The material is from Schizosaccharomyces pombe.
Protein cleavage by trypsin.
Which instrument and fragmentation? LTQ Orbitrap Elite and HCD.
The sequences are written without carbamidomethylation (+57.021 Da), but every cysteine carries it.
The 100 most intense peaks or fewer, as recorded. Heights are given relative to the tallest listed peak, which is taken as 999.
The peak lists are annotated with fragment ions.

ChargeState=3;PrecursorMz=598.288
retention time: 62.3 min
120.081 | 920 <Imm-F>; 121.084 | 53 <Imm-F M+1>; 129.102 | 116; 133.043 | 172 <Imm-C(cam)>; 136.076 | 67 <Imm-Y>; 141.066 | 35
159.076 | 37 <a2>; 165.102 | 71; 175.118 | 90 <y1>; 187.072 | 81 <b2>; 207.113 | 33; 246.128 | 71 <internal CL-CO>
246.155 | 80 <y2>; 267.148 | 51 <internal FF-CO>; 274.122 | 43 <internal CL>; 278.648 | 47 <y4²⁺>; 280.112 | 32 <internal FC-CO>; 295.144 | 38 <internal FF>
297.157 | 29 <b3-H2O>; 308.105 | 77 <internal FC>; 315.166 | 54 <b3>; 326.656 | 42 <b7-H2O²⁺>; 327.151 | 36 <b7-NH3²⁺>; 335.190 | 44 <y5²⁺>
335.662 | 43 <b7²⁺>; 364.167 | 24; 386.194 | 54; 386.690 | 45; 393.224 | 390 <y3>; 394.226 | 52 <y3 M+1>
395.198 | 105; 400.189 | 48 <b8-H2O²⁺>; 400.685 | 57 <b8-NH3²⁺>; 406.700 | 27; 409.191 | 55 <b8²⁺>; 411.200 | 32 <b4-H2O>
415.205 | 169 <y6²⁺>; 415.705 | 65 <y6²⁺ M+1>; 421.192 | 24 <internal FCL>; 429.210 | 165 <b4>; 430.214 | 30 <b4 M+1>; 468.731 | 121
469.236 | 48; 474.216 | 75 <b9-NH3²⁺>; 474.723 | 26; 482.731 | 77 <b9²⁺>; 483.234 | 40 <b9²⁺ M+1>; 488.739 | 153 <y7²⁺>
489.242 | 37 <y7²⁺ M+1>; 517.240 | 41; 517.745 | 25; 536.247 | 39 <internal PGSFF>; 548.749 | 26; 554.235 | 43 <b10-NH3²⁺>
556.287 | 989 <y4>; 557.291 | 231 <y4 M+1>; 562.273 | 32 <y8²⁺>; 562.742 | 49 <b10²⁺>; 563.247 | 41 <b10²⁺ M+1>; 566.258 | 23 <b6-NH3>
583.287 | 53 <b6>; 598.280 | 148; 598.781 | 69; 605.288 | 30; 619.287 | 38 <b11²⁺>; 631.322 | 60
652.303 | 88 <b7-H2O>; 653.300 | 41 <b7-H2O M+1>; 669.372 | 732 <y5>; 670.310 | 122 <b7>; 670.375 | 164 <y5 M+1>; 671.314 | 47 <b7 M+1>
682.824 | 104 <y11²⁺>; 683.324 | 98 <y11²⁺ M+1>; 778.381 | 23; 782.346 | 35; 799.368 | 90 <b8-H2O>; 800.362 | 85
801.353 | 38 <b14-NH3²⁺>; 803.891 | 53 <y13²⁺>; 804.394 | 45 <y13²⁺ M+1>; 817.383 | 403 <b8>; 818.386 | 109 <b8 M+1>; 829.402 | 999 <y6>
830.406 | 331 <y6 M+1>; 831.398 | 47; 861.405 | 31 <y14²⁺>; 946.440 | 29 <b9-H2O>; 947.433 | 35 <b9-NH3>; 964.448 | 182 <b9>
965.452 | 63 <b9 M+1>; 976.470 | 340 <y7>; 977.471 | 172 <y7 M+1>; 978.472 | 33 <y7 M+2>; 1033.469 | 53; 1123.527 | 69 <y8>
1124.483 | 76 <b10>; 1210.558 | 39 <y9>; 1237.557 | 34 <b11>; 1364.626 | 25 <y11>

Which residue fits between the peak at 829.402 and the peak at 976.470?
Observed difference: 147.068. Matching residue: phenylalanine (F). Residue mass: 147.068.

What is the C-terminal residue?
Arginine, symbol R.

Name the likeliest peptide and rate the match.
ADKNPGSFFCLYFAR
Estimated confidence: secure

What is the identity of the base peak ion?
It is y6 at m/z 829.402: the last 6 residues (CLYFAR), charge 1+.

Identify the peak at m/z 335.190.
The peak at m/z 335.190 belongs to y5²⁺, i.e. the last 5 residues (LYFAR), charge 2+.

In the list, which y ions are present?
y1, y2, y3, y4, y5, y6, y7, y8, y9, y11, y13 and y14.

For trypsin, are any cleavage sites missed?
1: after K3.